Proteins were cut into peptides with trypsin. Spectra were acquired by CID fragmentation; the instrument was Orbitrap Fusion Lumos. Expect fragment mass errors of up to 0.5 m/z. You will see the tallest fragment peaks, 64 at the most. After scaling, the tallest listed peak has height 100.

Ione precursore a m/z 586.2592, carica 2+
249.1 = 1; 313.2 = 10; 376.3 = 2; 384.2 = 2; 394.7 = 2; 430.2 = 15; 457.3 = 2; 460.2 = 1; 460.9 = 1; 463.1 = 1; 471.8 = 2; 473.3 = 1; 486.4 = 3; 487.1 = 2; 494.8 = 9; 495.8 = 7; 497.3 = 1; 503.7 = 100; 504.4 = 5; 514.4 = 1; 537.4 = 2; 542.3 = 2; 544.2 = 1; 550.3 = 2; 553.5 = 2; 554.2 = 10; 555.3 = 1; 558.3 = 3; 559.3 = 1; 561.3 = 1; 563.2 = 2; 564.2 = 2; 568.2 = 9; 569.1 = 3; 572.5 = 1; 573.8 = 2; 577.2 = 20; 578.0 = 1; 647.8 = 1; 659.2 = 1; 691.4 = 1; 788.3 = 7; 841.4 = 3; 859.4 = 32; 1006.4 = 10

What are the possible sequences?
(tmt)-AAGDDEAM(ox)F (prob. 0.99)

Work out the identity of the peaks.
- y2, 313.2
- y3, 384.2
- precursor-18^2, 577.2
- b6, 788.3
- b7-18, 841.4
- b7, 859.4
- b8, 1006.4

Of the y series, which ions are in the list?
y2 and y3.